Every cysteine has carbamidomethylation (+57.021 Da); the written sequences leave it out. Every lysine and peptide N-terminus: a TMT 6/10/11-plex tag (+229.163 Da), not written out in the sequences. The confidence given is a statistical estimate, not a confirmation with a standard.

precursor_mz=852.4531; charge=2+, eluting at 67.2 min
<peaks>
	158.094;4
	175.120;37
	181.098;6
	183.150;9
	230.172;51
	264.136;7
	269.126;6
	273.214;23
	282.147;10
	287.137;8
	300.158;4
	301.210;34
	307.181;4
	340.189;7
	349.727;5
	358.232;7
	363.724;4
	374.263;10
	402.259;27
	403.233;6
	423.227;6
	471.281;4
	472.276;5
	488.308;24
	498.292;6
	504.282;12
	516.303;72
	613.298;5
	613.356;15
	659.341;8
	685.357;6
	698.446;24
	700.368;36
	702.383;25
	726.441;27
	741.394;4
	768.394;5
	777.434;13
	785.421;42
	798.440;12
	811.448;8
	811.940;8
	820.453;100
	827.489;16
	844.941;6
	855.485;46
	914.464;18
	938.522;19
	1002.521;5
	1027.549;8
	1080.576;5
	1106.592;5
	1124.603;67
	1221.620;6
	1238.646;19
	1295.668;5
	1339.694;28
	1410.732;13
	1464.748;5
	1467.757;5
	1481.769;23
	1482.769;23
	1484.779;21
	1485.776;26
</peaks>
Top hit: ATNPIEM(+15.99)PTTVER
How sure: almost certain
Modifications: oxidation on M7
Precursor error: +9.0 ppm
Share of listed intensity explained: 72%
Bond coverage: 10 of 12
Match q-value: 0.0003
Observed mass: 1702.892 Da
Peptide ends: one end was not made by the enzyme
What each peak is: 158.09 is y1-NH3, 175.12 is y1, 230.17 is cleaved tag, 273.21 is a1, 282.15 is internal-PTT-H2O, 287.14 is y2-NH3, 300.16 is internal-PTT, 301.21 is b1, 340.19 is internal-PIE, 374.26 is a2, 402.26 is b2, 403.23 is y3, 488.31 is a3, 498.29 is b3-H2O, 504.28 is y4, 516.30 is b3, 613.36 is b4, 685.36 is y6-NH3, 698.45 is a5, 702.38 is y6, 726.44 is b5, 785.42 is y7-CH4SO, 820.45 is p-CH4SO²⁺, 827.49 is a6, 855.49 is b6, 914.46 is y8-CH4SO, 938.52 is b7-CH4SO, 1002.52 is b7, 1027.55 is y9-CH4SO, 1124.60 is y10-CH4SO, 1238.65 is y11-CH4SO, 1339.69 is y12-CH4SO

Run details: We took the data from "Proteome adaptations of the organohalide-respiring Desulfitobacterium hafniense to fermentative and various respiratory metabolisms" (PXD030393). Derived from Desulfitobacterium hafniense DCB-2. Sample details: strain: DCB-2; material: cells; extract: OFF-Gel peptide fraction; fraction: 02. Protein digestion was performed with trypsin. Which instrument and fragmentation? Orbitrap Fusion Lumos and HCD.